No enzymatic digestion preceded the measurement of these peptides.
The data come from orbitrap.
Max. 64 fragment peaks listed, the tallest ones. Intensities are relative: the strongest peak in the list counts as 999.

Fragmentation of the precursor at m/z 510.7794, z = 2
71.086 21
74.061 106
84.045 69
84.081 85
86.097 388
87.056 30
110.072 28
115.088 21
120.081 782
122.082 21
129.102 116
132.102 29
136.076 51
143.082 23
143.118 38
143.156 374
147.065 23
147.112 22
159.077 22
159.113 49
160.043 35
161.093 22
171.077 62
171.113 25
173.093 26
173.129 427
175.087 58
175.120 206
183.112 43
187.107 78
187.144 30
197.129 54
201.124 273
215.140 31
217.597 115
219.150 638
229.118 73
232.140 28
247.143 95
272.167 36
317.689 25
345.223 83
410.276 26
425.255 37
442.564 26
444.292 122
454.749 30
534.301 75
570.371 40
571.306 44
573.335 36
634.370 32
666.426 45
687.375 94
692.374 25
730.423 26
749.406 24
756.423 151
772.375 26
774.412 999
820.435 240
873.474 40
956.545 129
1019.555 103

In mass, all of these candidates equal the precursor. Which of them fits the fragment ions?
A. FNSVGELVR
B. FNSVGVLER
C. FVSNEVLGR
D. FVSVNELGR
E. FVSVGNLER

C

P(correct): 99%
Peaks accounted for: {"84.045": "imm E-H2O", "86.097": "imm L/I", "87.056": "imm N", "120.081": "imm F", "143.118": "internal LG-CO", "159.113": "internal VS-CO", "171.113": "internal LG", "175.120": "y1", "187.107": "internal VS", "201.124": "internal EV-CO", "219.150": "a2", "229.118": "internal EV", "232.140": "y2", "247.143": "b2", "345.223": "y3", "444.292": "y4", "573.335": "y5", "687.375": "y6", "772.375": "b7-NH3", "774.412": "y7", "873.474": "y8"}